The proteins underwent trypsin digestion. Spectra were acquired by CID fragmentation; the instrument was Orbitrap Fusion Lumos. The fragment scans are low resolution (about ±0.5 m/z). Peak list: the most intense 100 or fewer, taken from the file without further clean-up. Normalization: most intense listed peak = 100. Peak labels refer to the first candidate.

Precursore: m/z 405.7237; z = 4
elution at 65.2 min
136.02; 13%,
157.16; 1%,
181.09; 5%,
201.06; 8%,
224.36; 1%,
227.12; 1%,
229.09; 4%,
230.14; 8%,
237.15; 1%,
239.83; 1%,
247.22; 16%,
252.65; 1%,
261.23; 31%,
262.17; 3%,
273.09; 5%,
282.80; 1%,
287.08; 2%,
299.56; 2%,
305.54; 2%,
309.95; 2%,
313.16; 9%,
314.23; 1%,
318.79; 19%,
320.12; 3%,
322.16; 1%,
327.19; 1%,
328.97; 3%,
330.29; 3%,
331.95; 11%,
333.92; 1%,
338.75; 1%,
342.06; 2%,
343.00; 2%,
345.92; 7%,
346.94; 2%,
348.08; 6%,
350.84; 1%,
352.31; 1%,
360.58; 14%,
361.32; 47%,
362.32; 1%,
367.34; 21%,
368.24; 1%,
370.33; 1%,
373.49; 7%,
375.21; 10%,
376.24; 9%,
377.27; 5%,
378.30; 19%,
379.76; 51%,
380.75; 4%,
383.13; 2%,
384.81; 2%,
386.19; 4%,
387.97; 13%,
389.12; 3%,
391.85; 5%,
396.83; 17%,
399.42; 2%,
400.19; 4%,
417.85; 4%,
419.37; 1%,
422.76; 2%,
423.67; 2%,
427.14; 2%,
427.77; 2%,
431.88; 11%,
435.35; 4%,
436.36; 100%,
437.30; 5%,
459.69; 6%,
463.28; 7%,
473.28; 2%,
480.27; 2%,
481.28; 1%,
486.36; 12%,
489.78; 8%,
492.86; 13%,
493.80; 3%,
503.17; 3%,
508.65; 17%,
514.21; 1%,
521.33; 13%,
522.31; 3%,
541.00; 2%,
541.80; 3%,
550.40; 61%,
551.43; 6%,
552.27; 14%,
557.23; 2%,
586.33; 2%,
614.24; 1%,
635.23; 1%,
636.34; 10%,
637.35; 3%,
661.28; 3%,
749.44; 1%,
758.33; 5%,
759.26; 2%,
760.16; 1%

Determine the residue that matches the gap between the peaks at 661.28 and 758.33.
Measured gap 97.05 versus residue mass 97.05: a match to proline (P).

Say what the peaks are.
436.36 y7++ | 550.40 y9++ | 379.76 y6++ | 261.23 b2++ | 367.34 y9+++ | 318.79 b3++ | 521.33 b2 | 492.86 y8++ | 136.02 imm. Y | 486.36 y10+++ | 431.88 b5++ | 636.34 b3 | 375.21 b4++ | 758.33 y6 | 522.31 b2 isotope | 637.35 b3 isotope | 661.28 y5 | 759.26 y6 isotope

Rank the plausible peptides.
YK[+229.1629]DILPFDHSR, probability 99%

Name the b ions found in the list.
b2, b3, b4 and b5.

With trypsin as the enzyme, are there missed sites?
After K2; 1 in total.